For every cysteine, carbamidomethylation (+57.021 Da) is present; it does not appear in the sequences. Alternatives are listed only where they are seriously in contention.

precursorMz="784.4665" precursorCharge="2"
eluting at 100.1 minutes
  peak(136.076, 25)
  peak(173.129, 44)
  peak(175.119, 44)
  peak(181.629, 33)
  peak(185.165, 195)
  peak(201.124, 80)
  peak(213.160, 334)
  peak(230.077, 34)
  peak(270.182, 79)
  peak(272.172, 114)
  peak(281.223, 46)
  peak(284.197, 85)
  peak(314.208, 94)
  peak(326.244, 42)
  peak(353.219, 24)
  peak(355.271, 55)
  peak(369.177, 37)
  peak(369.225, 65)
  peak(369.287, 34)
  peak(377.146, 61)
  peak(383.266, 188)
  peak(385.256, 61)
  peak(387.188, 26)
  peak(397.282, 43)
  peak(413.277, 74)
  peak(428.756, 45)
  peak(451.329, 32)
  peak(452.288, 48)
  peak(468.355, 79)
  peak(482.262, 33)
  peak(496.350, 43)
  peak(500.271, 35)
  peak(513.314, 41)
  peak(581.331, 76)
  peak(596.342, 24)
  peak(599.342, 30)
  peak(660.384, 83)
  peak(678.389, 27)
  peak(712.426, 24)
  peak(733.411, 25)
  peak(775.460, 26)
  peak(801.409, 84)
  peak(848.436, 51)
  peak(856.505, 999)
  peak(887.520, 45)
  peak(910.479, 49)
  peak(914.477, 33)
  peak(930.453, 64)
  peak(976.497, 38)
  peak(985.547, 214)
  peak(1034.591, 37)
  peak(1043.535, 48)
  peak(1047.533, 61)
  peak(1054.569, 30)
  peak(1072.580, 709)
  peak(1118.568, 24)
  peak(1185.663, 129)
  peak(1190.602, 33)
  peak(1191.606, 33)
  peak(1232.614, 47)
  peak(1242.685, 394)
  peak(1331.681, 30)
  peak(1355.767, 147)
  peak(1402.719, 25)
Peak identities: 175.119 -> y1+, 272.172 -> y2+, 385.256 -> y3+, 513.314 -> y4+, 660.384 -> y5+, 856.505 -> y7+, 428.756 -> y7++, 985.547 -> y8+, 1072.580 -> y9+, 1185.663 -> y10+, 1242.685 -> y11+, 1355.767 -> y12+, 678.389 -> y12++, 213.160 -> b2+, 326.244 -> b3+, 383.266 -> b4+, 496.350 -> b5+, 712.426 -> b7+, 1054.569 -> y9-H2O+, 185.165 -> a2+, 355.271 -> a4+, 468.355 -> a5+, 775.460 -> parent-H2O++, 284.197 -> LLG internal, 387.188 -> GLSE internal, 397.282 -> LLGL internal
Best candidate: VLLGLSEPVFQLPR 0.99
Modifications: none
Molecular formula: C74H122N18O19
Precursor mass error: +3.2 ppm
Bond coverage: 11 of 13
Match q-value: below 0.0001
Apparently also in the isolation window: SLLVIPNTLAVNAAQDSTDLVAK, 3+, precursor 785.11. Ions: 201.124 -> b2+, 314.208 -> b3+, 413.277 -> b4+, 733.411 -> y7+, 848.436 -> y8+, 976.497 -> y9+, 1047.533 -> y10+, 1118.568 -> y11+, 1232.614 -> y12+, 1331.681 -> y13+, 1402.719 -> y14+

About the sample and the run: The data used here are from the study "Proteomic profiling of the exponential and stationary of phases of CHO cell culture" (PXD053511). The sample was obtained from Cricetulus griseus. Sample conditions: strain: CHO-K1GS (non-antibody producing); material: cell pellet; medium: CD FortiCHO with 4 mM L-glutamine; treatment: cycloheximide before harvest; dose: 100 µg/ml for 5 min; time: 96 h (exponential phase). The peptides come from proteins digested with trypsin. Fragmentation was carried out by HCD, with Orbitrap Eclipse as the instrument.